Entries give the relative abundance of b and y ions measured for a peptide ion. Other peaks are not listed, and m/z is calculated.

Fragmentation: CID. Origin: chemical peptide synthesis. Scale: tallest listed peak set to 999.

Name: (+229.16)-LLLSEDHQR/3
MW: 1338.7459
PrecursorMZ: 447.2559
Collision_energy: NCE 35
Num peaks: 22
175.1190 240 y1
220.6219 839 y3++
278.1353 629 y4++
303.1775 529 y2
342.6566 130 y5++
343.2543 290 b1
386.1726 679 y6++
440.2365 430 y3
442.7147 70 y7++
456.3383 979 b2
499.2567 220 y8++
519.2951 460 b7++
555.2634 699 y4
569.4224 999 b3
583.3243 340 b8++
656.4544 350 b4
684.3060 330 y5
771.3380 360 y6
785.4970 230 b5
884.4221 10 y7
900.5240 330 b6
1037.5829 20 b7

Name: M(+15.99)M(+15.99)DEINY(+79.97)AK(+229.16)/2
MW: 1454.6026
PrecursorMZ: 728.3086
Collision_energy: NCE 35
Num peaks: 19
295.0781 90 b2
376.2757 490 y1
402.6964 20 y4++
410.1050 100 b3
447.3128 579 y2
459.2384 50 y5++
523.7597 30 y6++
539.1476 340 b4
581.2731 40 y7++
652.2317 340 b5
654.7908 30 y8++
690.3425 400 y3
766.2746 100 b6
804.3854 999 y4
917.4695 579 y5
1009.3043 170 b7
1046.5121 100 y6
1080.3414 200 b8
1161.5391 220 y7

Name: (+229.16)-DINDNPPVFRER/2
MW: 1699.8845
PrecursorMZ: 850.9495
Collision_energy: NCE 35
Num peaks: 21
345.1971 60 b1
450.7561 20 y7++
458.2812 20 b2
507.7776 140 y8++
565.2911 10 y9++
572.3242 40 b3
607.3311 10 y4
678.8546 859 y11++
687.3511 999 b4
699.3724 20 b10++
763.8937 30 b11++
801.3940 190 b5
803.4523 40 y6
898.4468 10 b6
900.5050 130 y7
1014.5479 699 y8
1094.5680 20 b8
1129.5748 20 y9
1356.7019 60 y11
1397.7374 10 b10
1526.7800 70 b11

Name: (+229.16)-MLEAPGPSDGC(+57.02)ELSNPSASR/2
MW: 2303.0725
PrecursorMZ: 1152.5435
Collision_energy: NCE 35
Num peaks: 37
333.1881 40 y3
361.2107 120 b1
474.2948 180 b2
517.2729 120 y5
603.3373 709 b3
631.3158 40 y6
646.7804 10 y12++
674.3745 629 b4
718.3478 100 y7
738.8228 10 y14++
767.3336 10 y15++
771.4272 30 b5
815.8599 80 y16++
828.4487 60 b6
831.4319 100 y8
851.3785 30 y17++
925.5015 10 b7
960.4745 30 y9
972.4418 20 y19++
1012.5335 20 b8
1120.5051 100 y10
1127.5604 729 b9
1177.5266 999 y11
1184.5819 10 b10
1292.5536 50 y12
1344.6125 20 b11
1379.5856 10 y13
1473.6552 80 b12
1476.6383 110 y14
1533.6598 150 y15
1586.7391 60 b13
1630.7125 829 y16
1673.7712 20 b14
1701.7496 240 y17
1787.8142 80 b15
1830.7922 60 y18
1943.8763 30 y19

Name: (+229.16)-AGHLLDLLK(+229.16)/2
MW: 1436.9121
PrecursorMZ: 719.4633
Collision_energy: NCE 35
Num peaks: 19
301.2073 90 b1
358.2288 100 b2
359.2390 30 y4++
376.2757 509 y1
418.7450 30 b6++
475.2870 20 b7++
489.3598 190 y2
495.2877 220 b3
540.8525 20 y7++
569.3633 40 y8++
602.4438 999 y3
608.3718 390 b4
830.5549 350 y5
836.4828 799 b6
943.6389 220 y6
949.5668 190 b7
1062.6509 350 b8
1080.6979 130 y7
1137.7194 150 y8

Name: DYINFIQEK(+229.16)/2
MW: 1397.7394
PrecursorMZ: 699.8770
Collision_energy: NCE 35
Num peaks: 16
279.0975 107 b2
376.2757 571 y1
392.1816 71 b3
504.2898 143 y6++
505.3183 464 y2
506.2245 178 b4
560.8318 285 y7++
633.3769 999 y3
642.3635 178 y8++
653.2930 464 b5
746.4610 678 y4
766.3770 428 b6
893.5294 250 y5
894.4356 214 b7
1007.5723 357 y6
1023.4782 214 b8

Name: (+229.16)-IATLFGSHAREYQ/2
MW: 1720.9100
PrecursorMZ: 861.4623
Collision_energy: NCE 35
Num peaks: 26
343.2543 210 b1
414.2914 210 b2
515.3391 320 b3
528.8056 80 b8++
547.7543 10 y9++
564.3242 90 b9++
595.2834 70 y4
628.4232 320 b4
642.3747 240 b10++
666.3206 140 y5
690.3387 30 y12++
706.8960 330 b11++
775.4915 300 b5
788.4277 999 b12++
803.3795 130 y6
832.5130 140 b6
890.4115 100 y7
919.5450 160 b7
947.4330 420 y8
1056.6040 90 b8
1094.5013 539 y9
1127.6411 70 b9
1207.5854 220 y10
1308.6332 290 y11
1379.6703 509 y12
1575.8481 20 b12